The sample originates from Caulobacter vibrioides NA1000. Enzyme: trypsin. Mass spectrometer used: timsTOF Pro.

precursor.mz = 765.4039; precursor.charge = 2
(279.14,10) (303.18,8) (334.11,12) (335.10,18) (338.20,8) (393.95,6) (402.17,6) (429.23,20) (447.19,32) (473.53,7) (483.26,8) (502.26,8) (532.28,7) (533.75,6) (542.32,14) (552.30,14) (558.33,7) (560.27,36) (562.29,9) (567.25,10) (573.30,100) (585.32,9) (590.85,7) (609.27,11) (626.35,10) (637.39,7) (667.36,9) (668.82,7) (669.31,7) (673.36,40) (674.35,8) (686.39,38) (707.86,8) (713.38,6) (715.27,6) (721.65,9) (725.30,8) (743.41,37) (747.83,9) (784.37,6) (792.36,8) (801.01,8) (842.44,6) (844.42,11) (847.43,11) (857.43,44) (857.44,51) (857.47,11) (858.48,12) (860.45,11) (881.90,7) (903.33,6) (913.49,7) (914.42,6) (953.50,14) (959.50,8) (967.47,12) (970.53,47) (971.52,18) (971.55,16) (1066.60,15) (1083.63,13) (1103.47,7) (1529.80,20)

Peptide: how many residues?
Number of residues: 14.

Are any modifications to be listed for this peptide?
Negative.

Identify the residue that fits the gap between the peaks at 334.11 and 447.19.
Observed difference: 113.08. Matching residue: leucine or isoleucine (L/I). Residue mass: 113.08.

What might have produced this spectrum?
MSDILLNGLPTAER
How sure: confident

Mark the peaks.
ion	m/z
b3	334.11
y8 2+	429.23
b4	447.19
a5	532.28
y10 2+	542.32
b5	560.27
y5	573.30
b6	673.36
y6	686.39
y7	743.41
b8	844.42
y8	857.44
y9-NH3	953.50
y9	970.53
y10-NH3	1066.60
y10	1083.63
p	1529.80

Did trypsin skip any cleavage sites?
Zero missed sites.

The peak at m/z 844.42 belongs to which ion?
The ion observed at m/z 844.42 is b8. It represents the first 8 residues (MSDILLNG), charge 1+.